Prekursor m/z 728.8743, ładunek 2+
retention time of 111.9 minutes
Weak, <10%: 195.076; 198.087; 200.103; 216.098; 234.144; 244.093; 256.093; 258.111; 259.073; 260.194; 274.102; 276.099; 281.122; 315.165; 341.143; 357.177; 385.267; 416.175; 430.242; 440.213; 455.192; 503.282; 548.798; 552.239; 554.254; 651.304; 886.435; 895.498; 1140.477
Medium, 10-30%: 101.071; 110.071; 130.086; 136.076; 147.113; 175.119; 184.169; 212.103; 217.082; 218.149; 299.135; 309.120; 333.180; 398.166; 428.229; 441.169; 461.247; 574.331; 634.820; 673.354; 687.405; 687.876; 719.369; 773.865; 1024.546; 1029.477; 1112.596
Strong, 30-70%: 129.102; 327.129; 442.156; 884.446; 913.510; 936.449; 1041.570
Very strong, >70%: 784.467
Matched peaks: y1 +R 175.12, y4 +QSA 461.25, y5 +I 574.33, y7 +PI 784.47, y8 +E 913.51, y9 +Q 1041.57, y10 +A 1112.60, b3 +EGS 274.10, b5 +AA 416.18, y8-H2O 895.50, y9-NH3 1024.55, b3-H2O 256.09, b4-H2O 327.13, b5-H2O 398.17, GSA-H2O internal 198.09, GSA internal 216.10, Imm-Q 101.07
Sequences that fit:
#1 EGSAAQEPIIQSAR	99%
Formula: C60H101N19O23
Precursor error: +1.6 ppm
Intensity explained: 37%
Bonds covered: 8 of 13
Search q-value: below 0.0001
Precursor neutral mass: 1455.734 Da

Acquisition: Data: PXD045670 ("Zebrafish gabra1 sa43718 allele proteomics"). This one is from Danio rerio. The sample: material: whole brain homogenate. Proteins were proteolysed with trypsin. Spectra from Q Exactive.